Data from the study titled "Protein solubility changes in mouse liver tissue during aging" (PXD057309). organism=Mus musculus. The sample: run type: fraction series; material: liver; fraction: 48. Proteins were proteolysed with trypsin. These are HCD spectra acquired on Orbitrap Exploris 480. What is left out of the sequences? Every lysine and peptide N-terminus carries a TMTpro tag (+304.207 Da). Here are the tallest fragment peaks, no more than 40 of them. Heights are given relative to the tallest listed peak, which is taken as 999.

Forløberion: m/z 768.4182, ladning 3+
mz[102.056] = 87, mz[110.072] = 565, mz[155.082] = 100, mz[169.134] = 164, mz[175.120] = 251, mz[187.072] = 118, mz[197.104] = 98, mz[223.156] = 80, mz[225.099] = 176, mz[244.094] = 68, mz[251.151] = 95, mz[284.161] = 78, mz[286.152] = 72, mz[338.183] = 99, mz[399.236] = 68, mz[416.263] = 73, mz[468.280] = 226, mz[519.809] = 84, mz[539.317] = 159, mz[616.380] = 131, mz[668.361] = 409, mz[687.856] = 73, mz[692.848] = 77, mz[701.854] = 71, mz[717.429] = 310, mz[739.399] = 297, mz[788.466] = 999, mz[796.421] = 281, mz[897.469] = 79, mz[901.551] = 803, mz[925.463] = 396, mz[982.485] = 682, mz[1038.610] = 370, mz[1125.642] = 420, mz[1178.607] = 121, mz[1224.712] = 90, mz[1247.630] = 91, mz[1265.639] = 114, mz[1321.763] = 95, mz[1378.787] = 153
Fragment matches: imm(E) (102.056) | imm(H) (110.072) | int(GP) (155.082) | y1 (175.120) | int(GE) (187.072) | int(SH-CO) (197.104) | int(HL-CO) (223.156) | int(SH) (225.099) | int(GEG) (244.094) | int(HL) (251.151) | int(PVS) (284.161) | y2-NH3 (286.152) | int(SHL) (338.183) | y3-NH3 (399.236) | y3 (416.263) | b1 (468.280) | y9++ (519.809) | b2 (539.317) | y5 (616.380) | b3 (668.361) | b11-H2O++ (692.848) | b11++ (701.854) | y6 (717.429) | b4 (739.399) | y7 (788.466) | b5 (796.421) | a6 (897.469) | y8 (901.551) | b6 (925.463) | b7 (982.485) | y9 (1038.610) | y10 (1125.642) | b9 (1178.607) | y11 (1224.712) | b10-H2O (1247.630) | b10 (1265.639) | y12 (1321.763) | y13 (1378.787)
Candidate: YAEAGEGPVSHLATTVLQR
Chance of being right: 99%
Mods: only the fixed ones; Mass error: +3.7 ppm; Matched intensity: 97%; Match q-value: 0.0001; Taxon: Mus musculus; Measured neutral mass: 2302.233 Da; Residues whose order the peaks leave open: T15-V16, L17-Q18